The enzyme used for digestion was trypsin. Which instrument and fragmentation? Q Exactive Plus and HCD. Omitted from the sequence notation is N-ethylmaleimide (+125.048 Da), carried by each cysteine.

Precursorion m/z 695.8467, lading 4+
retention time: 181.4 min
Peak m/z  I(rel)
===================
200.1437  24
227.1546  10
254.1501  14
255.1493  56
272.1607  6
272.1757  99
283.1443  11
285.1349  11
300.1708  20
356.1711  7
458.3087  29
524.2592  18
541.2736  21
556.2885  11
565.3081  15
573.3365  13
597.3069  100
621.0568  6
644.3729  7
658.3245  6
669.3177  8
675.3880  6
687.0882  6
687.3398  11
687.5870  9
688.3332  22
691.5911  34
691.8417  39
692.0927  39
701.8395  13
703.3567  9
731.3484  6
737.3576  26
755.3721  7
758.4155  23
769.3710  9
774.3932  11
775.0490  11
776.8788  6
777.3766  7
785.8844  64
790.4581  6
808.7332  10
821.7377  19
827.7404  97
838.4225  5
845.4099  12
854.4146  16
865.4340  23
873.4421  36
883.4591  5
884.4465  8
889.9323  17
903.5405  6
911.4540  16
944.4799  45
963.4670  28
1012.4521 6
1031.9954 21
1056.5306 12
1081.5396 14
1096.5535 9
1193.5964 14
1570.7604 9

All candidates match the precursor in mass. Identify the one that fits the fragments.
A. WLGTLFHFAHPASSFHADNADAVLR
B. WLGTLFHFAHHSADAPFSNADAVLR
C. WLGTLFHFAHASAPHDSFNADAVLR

The peptide is WLGTLFHFAHPASSFHADNADAVLR (A). How many b and y ions does each candidate match? 24 for A, 18 for B and 18 for C.

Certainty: 99%
Fragment ions: 458.3087 y4 | 573.3365 y5 | 644.3729 y6 | 758.4155 y7 | 873.4421 y8 | 944.4799 y9 | 1081.5396 y10 | 541.2736 y10 2+ | 658.3245 y12 2+ | 701.8395 y13 2+ | 737.3576 y14 2+ | 1570.7604 y15 | 785.8844 y15 2+ | 524.2592 y15 3+ | 854.4146 y16 2+ | 889.9323 y17 2+ | 963.4670 y18 2+ | 1031.9954 y19 2+ | 688.3332 y19 3+ | 775.0490 y21 3+ | 808.7332 y22 3+ | 827.7404 y23 3+ | 621.0568 y23 4+ | 865.4340 y24 3+ | 300.1708 b2 | 777.3766 y15-NH3 2+ | 845.4099 y16-H2O 2+ | 272.1757 a2 | 691.5911 prec-NH3 4+ | 254.1501 internal LGT-H2O | 272.1607 internal LGT | 285.1349 internal FH | 356.1711 internal HFA | 691.8417 prec-NH3 4+ isotope | 692.0927 prec-NH3 4+ 2nd isotope